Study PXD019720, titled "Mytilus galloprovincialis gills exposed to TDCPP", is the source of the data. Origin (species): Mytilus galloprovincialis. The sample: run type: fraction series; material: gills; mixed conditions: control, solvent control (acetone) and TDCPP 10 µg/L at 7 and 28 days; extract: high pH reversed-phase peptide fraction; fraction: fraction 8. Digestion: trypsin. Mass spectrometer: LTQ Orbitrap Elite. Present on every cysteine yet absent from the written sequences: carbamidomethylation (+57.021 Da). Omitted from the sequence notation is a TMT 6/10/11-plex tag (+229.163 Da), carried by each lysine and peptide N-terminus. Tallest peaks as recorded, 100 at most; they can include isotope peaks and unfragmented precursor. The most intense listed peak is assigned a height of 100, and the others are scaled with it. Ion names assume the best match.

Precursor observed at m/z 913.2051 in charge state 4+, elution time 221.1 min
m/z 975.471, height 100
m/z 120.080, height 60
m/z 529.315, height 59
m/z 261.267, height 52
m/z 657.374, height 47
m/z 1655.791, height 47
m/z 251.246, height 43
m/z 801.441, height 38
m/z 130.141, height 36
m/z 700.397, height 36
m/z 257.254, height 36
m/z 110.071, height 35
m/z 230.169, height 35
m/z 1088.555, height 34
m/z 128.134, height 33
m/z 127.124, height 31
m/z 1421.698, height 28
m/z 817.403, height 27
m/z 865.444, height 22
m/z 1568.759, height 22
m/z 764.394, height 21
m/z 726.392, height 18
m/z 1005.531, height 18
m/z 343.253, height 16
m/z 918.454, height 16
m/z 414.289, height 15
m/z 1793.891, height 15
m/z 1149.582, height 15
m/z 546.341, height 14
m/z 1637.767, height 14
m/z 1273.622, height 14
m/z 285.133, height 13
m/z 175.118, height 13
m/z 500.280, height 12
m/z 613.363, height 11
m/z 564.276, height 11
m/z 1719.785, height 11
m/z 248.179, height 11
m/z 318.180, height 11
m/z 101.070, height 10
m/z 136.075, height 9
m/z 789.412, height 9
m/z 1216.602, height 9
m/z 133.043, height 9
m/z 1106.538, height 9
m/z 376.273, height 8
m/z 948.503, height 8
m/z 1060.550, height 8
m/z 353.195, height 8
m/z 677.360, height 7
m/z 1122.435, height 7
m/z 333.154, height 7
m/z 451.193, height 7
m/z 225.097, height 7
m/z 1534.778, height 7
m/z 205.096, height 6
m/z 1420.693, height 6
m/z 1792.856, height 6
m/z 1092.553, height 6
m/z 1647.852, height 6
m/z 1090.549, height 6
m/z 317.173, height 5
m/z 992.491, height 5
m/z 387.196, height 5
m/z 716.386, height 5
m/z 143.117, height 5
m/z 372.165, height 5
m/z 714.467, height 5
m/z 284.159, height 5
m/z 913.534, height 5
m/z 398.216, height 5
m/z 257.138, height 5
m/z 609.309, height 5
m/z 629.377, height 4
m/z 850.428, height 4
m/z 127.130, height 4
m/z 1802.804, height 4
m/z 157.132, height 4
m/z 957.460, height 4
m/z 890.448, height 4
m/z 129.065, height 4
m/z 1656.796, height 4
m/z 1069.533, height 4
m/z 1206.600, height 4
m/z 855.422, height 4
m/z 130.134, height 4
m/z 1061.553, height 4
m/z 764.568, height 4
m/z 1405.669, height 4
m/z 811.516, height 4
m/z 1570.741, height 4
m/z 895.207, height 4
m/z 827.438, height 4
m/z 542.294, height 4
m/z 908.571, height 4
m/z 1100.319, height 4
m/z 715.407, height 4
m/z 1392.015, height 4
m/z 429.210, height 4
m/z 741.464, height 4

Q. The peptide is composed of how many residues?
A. 32 residues.

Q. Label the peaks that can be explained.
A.
* 175.118 = y1 +R
* 451.193 = y3 +M(ox)E
* 564.276 = y4 +L
* 677.360 = y5 +L
* 764.394 = y6 +S
* 865.444 = y7 +T
* 1069.533 = y9 +GF
* 1719.785 = y17
* 343.253 = b1 +L
* 414.289 = b2 +A
* 529.315 = b3 +D
* 657.374 = b4 +Q
* 817.403 = b5 +C
* 918.454 = b6 +T
* 975.471 = b7 +G
* 1088.555 = b8 +L
* 1216.602 = b9 +Q
* 1273.622 = b10 +G
* 1420.693 = b11 +F
* 387.196 = y3-CH4SO
* 500.280 = y4-CH4SO
* 613.363 = y5-CH4SO
* 700.397 = y6-CH4SO
* 801.441 = y7-CH4SO
* 948.503 = y8-CH4SO
* 1005.531 = y9-CH4SO
* 1149.582 = y11-CH4SO
* 1421.698 = y15-CH4SO
* 1568.759 = y16-CH4SO
* 1655.791 = y17-CH4SO
* 1792.856 = y18-CH4SO
* 1106.538 = y21-H2O(2+)
* 957.460 = b7-H2O
* 629.377 = a4
* 789.412 = a5
* 205.096 = internal-GF
* 225.097 = internal-HS
* 257.138 = internal-FH-CO
* 285.133 = internal-FH
* 318.180 = internal-GFL
* 333.154 = internal-QGF
* 372.165 = internal-FHS
* 398.216 = internal-IFH
* 101.070 = imm Q
* 110.071 = imm H
* 120.080 = imm F
* 133.043 = imm C(cam)
* 230.169 = intact tag
* 127.124 = tag reporter
* 127.130 = tag reporter
* 128.134 = tag reporter
* 130.134 = tag reporter
* 130.141 = tag reporter
* 1656.796 = y17-CH4SO iso1

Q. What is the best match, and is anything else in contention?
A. LADQCTGLQGFLIFHSFGGGTGSGFTSLLM(ox)ER, very strong

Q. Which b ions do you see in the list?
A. b1, b2, b3, b4, b5, b6, b7, b8, b9, b10 and b11.

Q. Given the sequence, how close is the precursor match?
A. The calculated m/z is 913.2050, so the error is +0.1 ppm.

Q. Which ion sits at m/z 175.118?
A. m/z 175.118, ion y1, the last residue (R), charge 1+.